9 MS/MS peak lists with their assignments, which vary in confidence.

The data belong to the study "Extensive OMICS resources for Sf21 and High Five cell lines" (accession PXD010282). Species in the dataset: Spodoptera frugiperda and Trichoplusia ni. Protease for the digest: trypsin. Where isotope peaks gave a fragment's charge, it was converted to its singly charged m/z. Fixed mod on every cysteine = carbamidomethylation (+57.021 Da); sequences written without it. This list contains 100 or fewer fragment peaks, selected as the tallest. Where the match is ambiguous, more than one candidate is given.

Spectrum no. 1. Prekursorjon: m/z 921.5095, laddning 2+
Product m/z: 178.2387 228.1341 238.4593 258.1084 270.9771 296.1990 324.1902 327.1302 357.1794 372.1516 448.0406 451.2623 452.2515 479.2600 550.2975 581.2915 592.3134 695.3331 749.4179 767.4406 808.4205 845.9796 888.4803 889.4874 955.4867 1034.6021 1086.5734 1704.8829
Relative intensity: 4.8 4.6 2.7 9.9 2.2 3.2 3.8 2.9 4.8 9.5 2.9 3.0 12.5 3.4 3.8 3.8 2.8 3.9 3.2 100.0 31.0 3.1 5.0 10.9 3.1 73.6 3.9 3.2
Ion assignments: 767.4406 [y9]; 1034.6021 [y12 +PGL]; 324.1902 [b3 +[-17.0265]-QLV]; 452.2515 [b4 +Q]; 581.2915 [b5 +E]; 695.3331 [b6 +N]; 808.4205 [b7 +I]; 296.1990 [a3]; 228.1341 [int VQ]; 258.1084 [int QE]; 357.1794 [int VQE]; 372.1516 [int QEN]; 479.2600 [int PPGGGL]
Best candidate: [-17.0265]-QLVQENIPGLPPGGGLAAK [good]
Monoisotopic mass: 1841.0047 Da

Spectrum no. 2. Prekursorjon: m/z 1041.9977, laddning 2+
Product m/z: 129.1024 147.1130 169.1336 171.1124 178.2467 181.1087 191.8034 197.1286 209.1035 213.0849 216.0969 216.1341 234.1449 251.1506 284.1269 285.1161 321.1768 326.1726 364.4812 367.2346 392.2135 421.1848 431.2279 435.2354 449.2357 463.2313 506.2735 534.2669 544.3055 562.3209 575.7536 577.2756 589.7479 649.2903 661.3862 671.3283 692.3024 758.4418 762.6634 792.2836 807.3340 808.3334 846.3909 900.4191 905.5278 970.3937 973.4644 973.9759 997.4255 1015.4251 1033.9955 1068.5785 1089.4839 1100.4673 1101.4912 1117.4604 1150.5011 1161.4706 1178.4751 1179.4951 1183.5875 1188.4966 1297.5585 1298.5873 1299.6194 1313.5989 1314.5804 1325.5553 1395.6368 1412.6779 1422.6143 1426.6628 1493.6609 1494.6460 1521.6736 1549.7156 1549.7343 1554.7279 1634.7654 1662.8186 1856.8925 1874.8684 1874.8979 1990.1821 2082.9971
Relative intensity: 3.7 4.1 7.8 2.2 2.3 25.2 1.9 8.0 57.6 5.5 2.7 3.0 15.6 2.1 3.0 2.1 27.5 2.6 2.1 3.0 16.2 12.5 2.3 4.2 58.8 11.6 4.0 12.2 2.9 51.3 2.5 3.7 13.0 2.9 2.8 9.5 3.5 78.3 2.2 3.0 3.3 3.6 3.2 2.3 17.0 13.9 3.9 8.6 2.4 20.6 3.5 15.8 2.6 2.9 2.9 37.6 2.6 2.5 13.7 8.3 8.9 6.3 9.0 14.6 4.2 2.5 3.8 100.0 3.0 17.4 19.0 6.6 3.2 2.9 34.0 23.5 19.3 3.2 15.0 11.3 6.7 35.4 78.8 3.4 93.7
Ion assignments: 147.1130 [y1 +K]; 234.1449 [y2 +S]; 321.1768 [y3 +S]; 392.2135 [y4 +A]; 449.2357 [y5 +G]; 562.3209 [y6 +L]; 661.3862 [y7 +V]; 758.4418 [y8 +P]; 1068.5785 [y10 +YF]; 1183.5875 [y11 +D]; 1412.6779 [y13 +ND]; 1549.7343 [y14 +H]; 1662.8186 [y15 +I]; 1874.8979 [y17 +PD]; 973.4644 [y18^2 +A]; 209.1035 [b2 +HA]; 421.1848 [b4 +PD]; 534.2669 [b5 +I]; 671.3283 [b6 +H]; 1015.4251 [b9 +NDD]; 1178.4751 [b10 +Y]; 589.7479 [b10^2]; 1325.5553 [b11 +F]; 1422.6143 [b12 +P]; 1521.6736 [b13 +V]; 1634.7654 [b14 +L]; 846.3909 [b15^2 +G]; 129.1024 [y1-H2O]; 216.1341 [y2-H2O]; 431.2279 [y5-H2O]; 544.3055 [y6-H2O]; 1395.6368 [y13-NH3]; 1856.8925 [y17-H2O]; 997.4255 [b9-H2O]; 1161.4706 [b10-NH3]; 181.1087 [a2]; 506.2735 [a5]; 1297.5585 [a11]; 2082.9971 [p]; 169.1336 [int PV-CO]; 171.1124 [int LG]; 197.1286 [int PV]; 216.0969 [int GAS]; 251.1506 [int IH]; 284.1269 [int APD]; 326.1726 [int PDI]; 367.2346 [int PVLG]; 463.2313 [int PDIH]; 577.2756 [int PDIHN]; 692.3024 [int PDIHND]
Best candidate: HAPDIHNDDYFPVLGASSK [firm]
Monoisotopic mass: 2081.9807 Da
Protein match: Protein CDV3 homolog (LOC113504094, A0A7E5WMP0)

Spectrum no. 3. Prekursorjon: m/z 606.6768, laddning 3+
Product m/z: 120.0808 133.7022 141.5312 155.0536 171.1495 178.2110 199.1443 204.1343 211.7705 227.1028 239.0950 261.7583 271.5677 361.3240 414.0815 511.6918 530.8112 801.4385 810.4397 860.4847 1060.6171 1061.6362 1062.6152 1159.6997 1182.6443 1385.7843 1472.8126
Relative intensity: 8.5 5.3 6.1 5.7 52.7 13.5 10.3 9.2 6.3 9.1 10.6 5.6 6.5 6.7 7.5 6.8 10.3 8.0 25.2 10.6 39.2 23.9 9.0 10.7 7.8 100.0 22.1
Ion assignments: 204.1343 [y2 +GK]; 1060.6171 [y9]; 530.8112 [y9^2]; 1385.7843 [y12 +PEV]; 1472.8126 [y13 +S]; 810.4397 [y14^2 +F]; 199.1443 [b2 +VV]; 801.4385 [y14-H2O^2]; 171.1495 [a2]; 227.1028 [int PE]; 120.0808 [Imm-F]
Best candidate: VVFSPEVPIRLDYVGK [good]
Monoisotopic mass: 1817.0087 Da

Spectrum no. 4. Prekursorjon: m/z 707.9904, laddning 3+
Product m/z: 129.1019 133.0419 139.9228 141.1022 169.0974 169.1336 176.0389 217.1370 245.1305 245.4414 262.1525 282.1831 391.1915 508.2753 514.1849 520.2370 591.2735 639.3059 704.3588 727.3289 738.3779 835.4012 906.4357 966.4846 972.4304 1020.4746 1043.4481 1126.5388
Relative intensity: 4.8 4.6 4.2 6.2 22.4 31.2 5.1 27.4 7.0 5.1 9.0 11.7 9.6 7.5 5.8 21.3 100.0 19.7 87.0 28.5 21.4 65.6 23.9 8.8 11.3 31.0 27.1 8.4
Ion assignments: 262.1525 [y2 +SR]; 391.1915 [y3 +E]; 520.2370 [y4 +E]; 591.2735 [y5 +A]; 704.3588 [y6 +L]; 835.4012 [y7 +M]; 906.4357 [y8 +A]; 1020.4746 [y9 +N]; 245.1305 [b2 +LM]; 217.1370 [a2]; 141.1022 [int PA-CO]; 169.0974 [int PA]; 282.1831 [int PAI]
Best candidate: LMPAISDQDMNAMLAEESR [firm]
Monoisotopic mass: 2120.9541 Da

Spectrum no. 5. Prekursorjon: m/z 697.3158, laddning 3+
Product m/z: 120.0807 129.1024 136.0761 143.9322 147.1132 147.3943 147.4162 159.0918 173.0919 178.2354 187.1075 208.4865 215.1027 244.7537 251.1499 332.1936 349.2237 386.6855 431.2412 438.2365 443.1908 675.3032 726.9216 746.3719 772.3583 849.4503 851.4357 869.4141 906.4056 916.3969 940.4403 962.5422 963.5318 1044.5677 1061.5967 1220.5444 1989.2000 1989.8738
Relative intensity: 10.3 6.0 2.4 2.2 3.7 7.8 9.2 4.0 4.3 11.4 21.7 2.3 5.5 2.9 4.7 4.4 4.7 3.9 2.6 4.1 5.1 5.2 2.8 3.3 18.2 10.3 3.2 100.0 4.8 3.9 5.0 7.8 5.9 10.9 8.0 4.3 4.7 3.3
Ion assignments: 431.2412 [y3 +QQR]; 675.3032 [y5 +DE]; 772.3583 [y6 +P]; 386.6855 [y6^2]; 869.4141 [y7 +P]; 940.4403 [y8 +A]; 215.1027 [b2 +DV]; 187.1075 [a2]; 173.0919 [int TA]; 120.0807 [Imm-F]
Best candidate: DVSSDVSPDFTAPPDEQQR [good]
Monoisotopic mass: 2088.9236 Da
Protein match: Protein transport protein sec16 (LOC113494061, A0A7E5VI51)

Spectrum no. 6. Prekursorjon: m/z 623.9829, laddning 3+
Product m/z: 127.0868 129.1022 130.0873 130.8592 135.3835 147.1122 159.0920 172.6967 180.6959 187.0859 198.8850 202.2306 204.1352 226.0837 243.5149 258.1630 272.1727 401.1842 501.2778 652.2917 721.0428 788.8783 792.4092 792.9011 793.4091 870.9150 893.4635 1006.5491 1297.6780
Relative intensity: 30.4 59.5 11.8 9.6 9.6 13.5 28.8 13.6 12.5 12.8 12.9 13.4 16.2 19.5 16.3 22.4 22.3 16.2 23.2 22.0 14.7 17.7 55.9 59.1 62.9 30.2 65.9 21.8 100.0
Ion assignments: 501.2778 [y5]; 792.4092 [y8 +PGH]; 893.4635 [y9 +T]; 1006.5491 [y10 +I]; 1297.6780 [y13 +PGH]; 792.9011 [y16^2 +DAT]; 401.1842 [b3 +VWD]; 258.1630 [a2]; 159.0920 [Imm-W]; 793.4091 [y16^2 isotope]
Best candidate: VWDATPGHITPGHATPGR [good]
Monoisotopic mass: 1868.9282 Da

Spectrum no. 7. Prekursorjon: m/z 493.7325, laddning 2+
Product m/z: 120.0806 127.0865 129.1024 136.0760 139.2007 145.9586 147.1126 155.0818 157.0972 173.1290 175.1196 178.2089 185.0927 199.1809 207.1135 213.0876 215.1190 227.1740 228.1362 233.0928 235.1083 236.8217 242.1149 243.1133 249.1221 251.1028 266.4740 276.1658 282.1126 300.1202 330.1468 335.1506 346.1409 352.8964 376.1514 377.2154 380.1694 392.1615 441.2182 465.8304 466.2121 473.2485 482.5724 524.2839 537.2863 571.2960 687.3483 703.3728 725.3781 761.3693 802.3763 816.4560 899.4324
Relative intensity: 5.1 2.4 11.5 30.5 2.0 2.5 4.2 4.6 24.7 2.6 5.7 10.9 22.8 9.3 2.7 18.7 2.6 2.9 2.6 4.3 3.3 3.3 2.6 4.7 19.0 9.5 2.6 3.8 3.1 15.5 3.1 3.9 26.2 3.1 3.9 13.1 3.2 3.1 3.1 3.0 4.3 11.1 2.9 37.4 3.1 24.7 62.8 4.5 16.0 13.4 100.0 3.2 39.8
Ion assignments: 175.1196 [y1 +R]; 276.1658 [y2 +T]; 377.2154 [y3 +T]; 524.2839 [y4 +F]; 687.3483 [y5 +Y]; 802.3763 [y6 +D]; 899.4324 [y7 +P]; 185.0927 [b2 +SP]; 300.1202 [b3 +D]; 282.1126 [b3-H2O]; 157.0972 [a2]; 213.0876 [int PD]; 249.1221 [int FT]; 376.1514 [int PDY]; 120.0806 [Imm-F]; 136.0760 [Imm-Y]
Best candidate: SPDYFTTR [firm]
Monoisotopic mass: 985.4505 Da
Protein match: DNA-directed RNA polymerase III subunit RPC5 (LOC113494687, A0A7E5VL33)

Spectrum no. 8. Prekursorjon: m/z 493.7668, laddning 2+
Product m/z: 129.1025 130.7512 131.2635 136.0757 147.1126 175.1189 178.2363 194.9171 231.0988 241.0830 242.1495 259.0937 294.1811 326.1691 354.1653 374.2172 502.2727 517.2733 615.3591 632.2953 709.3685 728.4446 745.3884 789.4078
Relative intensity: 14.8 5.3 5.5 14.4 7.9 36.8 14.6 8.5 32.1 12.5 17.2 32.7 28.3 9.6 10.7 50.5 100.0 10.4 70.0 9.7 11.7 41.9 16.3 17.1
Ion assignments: 175.1189 [y1 +R]; 374.2172 [y3 +AQ]; 502.2727 [y4 +Q]; 615.3591 [y5 +I]; 728.4446 [y6 +L]; 259.0937 [b2 +EE]; 241.0830 [b2-H2O]; 354.1653 [b3-H2O]; 231.0988 [a2]; 242.1495 [int IQ]
Best candidate: EELIQAQR [tentative] or EELLQAQR [tentative]
Leucine and isoleucine cannot be told apart here.

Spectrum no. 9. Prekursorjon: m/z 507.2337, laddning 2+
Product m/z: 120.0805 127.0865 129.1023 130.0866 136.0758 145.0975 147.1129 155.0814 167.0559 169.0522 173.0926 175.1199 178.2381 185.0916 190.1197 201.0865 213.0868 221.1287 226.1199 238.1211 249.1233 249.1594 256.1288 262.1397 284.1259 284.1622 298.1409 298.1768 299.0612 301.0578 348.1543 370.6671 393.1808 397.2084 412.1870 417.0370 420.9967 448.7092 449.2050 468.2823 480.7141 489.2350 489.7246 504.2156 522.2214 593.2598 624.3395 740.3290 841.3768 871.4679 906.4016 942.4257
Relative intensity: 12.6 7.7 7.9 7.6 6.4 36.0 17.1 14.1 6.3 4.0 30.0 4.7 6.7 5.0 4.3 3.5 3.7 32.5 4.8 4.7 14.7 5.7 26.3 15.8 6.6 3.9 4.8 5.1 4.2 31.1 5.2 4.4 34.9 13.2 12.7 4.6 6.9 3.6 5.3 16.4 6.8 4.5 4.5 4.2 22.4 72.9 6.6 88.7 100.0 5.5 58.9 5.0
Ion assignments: 147.1129 [y1 +K]; 262.1397 [y2 +D]; 393.1808 [y3 +M]; 522.2214 [y4 +E]; 593.2598 [y5 +A]; 740.3290 [y6 +F]; 370.6671 [y6^2]; 841.3768 [y7 +T]; 942.4257 [y8 +T]; 173.0926 [b2 +AT]; 129.1023 [y1-H2O]; 130.0866 [y1-NH3]; 504.2156 [y4-H2O]; 412.1870 [y7-H2O^2]; 155.0814 [b2-H2O]; 256.1288 [b3-H2O]; 145.0975 [a2]; 201.0865 [int AE]; 221.1287 [int TF-CO]; 249.1233 [int TF]; 348.1543 [int FAE]; 449.2050 [int TFAE]; 120.0805 [Imm-F]
Best candidate: ATTFAEMDK [firm]
Monoisotopic mass: 1012.4535 Da
Protein match: Protein virilizer (LOC113498227, A0A7E5W057)